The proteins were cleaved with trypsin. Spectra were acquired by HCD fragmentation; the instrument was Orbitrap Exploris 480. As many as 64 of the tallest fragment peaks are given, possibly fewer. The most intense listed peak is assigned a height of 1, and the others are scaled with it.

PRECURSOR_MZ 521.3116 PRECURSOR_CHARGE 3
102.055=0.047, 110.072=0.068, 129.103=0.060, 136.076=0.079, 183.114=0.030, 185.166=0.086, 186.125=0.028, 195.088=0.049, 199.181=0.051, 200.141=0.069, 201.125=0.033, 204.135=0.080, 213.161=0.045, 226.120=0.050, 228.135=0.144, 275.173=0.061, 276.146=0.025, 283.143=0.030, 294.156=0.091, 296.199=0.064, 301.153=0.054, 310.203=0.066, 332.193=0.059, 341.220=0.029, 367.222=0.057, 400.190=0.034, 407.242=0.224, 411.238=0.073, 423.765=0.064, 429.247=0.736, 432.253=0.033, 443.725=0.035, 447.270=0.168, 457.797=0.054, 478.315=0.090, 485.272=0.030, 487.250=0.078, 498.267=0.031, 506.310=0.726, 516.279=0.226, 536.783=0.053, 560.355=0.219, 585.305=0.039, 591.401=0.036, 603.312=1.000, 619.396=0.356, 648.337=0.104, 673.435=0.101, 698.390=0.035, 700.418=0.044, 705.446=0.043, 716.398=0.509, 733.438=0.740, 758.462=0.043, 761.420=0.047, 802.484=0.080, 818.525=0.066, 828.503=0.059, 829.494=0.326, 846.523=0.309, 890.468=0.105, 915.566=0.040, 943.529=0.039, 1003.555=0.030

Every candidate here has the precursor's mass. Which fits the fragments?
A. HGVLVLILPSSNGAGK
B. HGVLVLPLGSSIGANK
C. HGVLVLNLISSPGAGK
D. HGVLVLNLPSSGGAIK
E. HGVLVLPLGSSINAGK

Best fit: C

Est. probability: 99%
Peaks accounted for:
204.135,y2
275.173,y3
332.193,y4
429.247,y5
516.279,y6
603.312,y7
716.398,y8
943.529,y10
195.088,b2
294.156,b3
407.242,b4
506.310,b5
619.396,b6
310.203,b6^2
733.438,b7
367.222,b7^2
846.523,b8
423.765,b8^2
129.103,y1-H2O
186.125,y2-H2O
498.267,y6-H2O
585.305,y7-H2O
698.390,y8-H2O
276.146,b3-H2O
478.315,a5
591.401,a6
705.446,a7
818.525,a8
183.114,int(IS-H2O)
185.166,int(VL-CO)
200.141,int(LN-CO)
201.125,int(IS)
213.161,int(VL)
226.120,int(PGA)
228.135,int(LN)
283.143,int(PGAG)
341.220,int(LNL)
110.072,immonium H